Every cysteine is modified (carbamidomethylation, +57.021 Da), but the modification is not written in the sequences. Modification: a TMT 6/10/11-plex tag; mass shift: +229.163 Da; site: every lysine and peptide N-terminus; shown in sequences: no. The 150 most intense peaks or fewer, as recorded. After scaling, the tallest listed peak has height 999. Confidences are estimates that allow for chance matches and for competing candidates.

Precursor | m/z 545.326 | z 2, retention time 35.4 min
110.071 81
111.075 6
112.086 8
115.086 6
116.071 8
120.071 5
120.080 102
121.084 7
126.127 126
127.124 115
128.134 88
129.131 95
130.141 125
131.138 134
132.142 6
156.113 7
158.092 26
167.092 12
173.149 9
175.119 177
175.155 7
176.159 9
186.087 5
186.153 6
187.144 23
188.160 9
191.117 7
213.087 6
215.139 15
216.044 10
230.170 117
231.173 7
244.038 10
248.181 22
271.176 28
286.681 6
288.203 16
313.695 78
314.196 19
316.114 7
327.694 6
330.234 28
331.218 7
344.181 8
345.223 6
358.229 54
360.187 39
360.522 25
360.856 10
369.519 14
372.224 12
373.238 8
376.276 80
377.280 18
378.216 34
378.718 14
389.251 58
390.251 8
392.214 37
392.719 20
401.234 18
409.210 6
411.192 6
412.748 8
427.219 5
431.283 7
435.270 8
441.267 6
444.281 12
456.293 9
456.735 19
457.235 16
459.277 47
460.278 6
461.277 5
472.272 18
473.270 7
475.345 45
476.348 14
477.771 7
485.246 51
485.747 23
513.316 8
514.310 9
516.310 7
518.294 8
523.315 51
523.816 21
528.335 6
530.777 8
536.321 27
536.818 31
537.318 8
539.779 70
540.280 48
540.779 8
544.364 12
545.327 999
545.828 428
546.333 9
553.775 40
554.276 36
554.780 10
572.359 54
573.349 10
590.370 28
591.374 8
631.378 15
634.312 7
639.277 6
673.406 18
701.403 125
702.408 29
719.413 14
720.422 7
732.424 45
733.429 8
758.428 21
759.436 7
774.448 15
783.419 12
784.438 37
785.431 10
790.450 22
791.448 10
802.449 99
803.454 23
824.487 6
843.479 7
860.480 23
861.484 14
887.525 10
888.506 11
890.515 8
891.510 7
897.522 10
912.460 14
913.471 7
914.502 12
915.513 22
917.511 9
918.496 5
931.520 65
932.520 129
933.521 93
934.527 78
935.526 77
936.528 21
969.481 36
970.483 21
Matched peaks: 175.119 -> y(1), 288.203 -> y(2), 389.251 -> y(3), 518.294 -> y(4), 631.378 -> y(5), 732.424 -> y(6), 358.229 -> b(1), 459.277 -> b(2), 572.359 -> b(3), 701.403 -> b(4), 802.449 -> b(5), 158.092 -> y(1)-NH3, 271.176 -> y(2)-NH3, 372.224 -> y(3)-NH3, 441.267 -> b(2)-H2O, 784.438 -> b(5)-H2O, 785.431 -> b(5)-NH3, 897.522 -> b(6)-H2O, 330.234 -> a(1), 431.283 -> a(2), 673.406 -> a(4), 536.321 -> precursor-H2O^2, 536.818 -> precursor-NH3^2, 545.327 -> precursor^2, 344.181 -> int(TLE), 112.086 -> immonium R-NH3, 230.170 -> tag ion, 126.127 -> tag reporter, 127.124 -> tag reporter, 128.134 -> tag reporter, 129.131 -> tag reporter, 130.141 -> tag reporter, 131.138 -> tag reporter, 132.142 -> tag reporter isotope, 231.173 -> tag ion isotope, 390.251 -> y(3) isotope, 460.278 -> b(2) isotope, 537.318 -> precursor-NH3^2 isotope, 545.828 -> precursor^2 isotope, 546.333 -> precursor^2 2nd isotope, 702.408 -> b(4) isotope, 733.429 -> y(6) isotope, 803.454 -> b(5) isotope
Leading candidate: QTLETIR (99%)
Elemental formula: C44[13C]4H85N12[15N]O15
Calculated monoisotopic mass: 1088.6393 Da
Explained intensity: 59%
Bonds covered: 6 of 6
Observed mass: 1088.637 Da

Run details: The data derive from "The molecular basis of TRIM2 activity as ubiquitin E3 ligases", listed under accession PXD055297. Organisms in this study: Homo sapiens and Mus musculus. Experimental condition: method: TMT isobaric labelling, high pH reversed-phase fractionation, nanoLC-MS/MS DDA; fraction: fraction 7. Proteins were digested with trypsin. Fragmentation | HCD.